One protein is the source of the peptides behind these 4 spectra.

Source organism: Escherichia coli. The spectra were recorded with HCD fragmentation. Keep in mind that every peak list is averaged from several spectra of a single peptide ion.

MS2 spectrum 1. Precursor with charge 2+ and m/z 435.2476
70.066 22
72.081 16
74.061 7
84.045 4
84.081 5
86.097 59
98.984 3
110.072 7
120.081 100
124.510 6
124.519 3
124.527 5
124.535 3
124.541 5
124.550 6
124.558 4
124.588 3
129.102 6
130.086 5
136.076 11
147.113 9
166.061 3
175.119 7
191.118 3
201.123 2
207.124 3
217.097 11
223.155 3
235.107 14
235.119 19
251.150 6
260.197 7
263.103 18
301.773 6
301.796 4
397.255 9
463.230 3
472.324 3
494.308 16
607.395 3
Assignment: FDLPHIK (99%)
Fragment matches:
mz,ion
147.113,y1+
260.197,y2+
397.255,y3+
494.308,y4+
607.395,y5+
263.103,b2+
129.102,y1-H2O+
130.086,y1-NH3+
235.107,a2+
207.124,internal PH-CO
223.155,internal HI-CO
235.119,internal PH
251.150,internal HI
463.230,internal DLPH
70.066,imm. P
84.081,imm. K-NH3
86.097,imm. L/I
110.072,imm. H
120.081,imm. F

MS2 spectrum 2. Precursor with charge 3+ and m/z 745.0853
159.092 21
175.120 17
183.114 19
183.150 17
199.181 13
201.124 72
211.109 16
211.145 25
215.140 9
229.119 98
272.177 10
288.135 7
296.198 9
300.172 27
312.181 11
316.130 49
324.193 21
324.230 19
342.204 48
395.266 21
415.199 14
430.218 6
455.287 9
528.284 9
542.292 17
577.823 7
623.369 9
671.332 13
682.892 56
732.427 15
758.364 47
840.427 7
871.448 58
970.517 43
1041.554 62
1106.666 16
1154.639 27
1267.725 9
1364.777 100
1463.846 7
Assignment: EVILWEVPLLAVISEMVHR (99%)
Fragment matches:
mz,ion
175.120,y1+
312.181,y2+
542.292,y4+
671.332,y5+
758.364,y6+
871.448,y7+
970.517,y8+
1041.554,y9+
1154.639,y10+
577.823,y10++
1267.725,y11+
1364.777,y12+
682.892,y12++
1463.846,y13+
732.427,y13++
229.119,b2+
342.204,b3+
455.287,b4+
211.109,b2-H2O+
324.193,b3-H2O+
201.124,a2+
183.150,internal PL-CO
211.145,internal PL
272.177,internal LW-CO
288.135,internal WE-CO
300.172,internal LW
316.130,internal WE
324.230,internal PLL
395.266,internal PLLA
415.199,internal WEV
528.284,internal LWEV
159.092,imm. W

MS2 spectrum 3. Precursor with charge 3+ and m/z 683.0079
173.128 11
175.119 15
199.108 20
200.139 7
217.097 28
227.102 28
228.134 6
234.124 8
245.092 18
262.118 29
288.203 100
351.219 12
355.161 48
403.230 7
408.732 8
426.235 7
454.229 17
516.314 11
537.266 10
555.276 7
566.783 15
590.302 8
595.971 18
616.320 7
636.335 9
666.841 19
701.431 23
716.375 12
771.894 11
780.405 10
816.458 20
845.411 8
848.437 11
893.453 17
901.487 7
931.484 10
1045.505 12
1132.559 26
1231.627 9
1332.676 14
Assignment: FNPEQVTVSNDN[+0.9840]GKLDIR (99%)
Fragment matches:
mz,ion
175.119,y1+
288.203,y2+
403.230,y3+
516.314,y4+
701.431,y6+
351.219,y6++
816.458,y7+
408.732,y7++
931.484,y8+
1132.559,y10+
566.783,y10++
1231.627,y11+
616.320,y11++
1332.676,y12+
666.841,y12++
716.375,y13++
780.405,y14++
893.453,y16++
595.971,y16+++
262.118,b2+
771.894,y14-NH3++
245.092,b2-NH3+
234.124,a2+
199.108,internal PE-CO
200.139,internal QV-CO
227.102,internal PE
228.134,internal QV
355.161,internal PEQ
454.229,internal PEQV
555.276,internal PEQVT

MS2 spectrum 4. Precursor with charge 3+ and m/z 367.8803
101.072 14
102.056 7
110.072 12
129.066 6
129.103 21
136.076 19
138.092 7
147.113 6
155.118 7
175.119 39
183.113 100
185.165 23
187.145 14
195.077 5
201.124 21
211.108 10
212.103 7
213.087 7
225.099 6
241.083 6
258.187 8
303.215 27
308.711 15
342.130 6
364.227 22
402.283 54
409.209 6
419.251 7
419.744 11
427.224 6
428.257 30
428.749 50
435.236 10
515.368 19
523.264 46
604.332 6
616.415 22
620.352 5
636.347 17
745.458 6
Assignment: EVQETIVKR (99%)
Fragment matches:
mz,ion
175.119,y1+
303.215,y2+
402.283,y3+
515.368,y4+
258.187,y4++
616.415,y5+
308.711,y5++
745.458,y6+
364.227,y6-H2O++
428.257,y7-H2O++
428.749,y7-NH3++
211.108,b2-H2O+
102.056,a1+
201.124,a2+
101.072,imm. Q

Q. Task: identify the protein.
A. Nicotinate phosphoribosyltransferase (pncB, P18133).

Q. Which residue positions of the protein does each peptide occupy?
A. FNPEQVTVSNDNGKLDIR (93-110), EVILWEVPLLAVISEMVHR (117-135), EVQETIVKR (183-191), FDLPHIK (391-397).

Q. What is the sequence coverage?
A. 53 of its 400 residues (13%).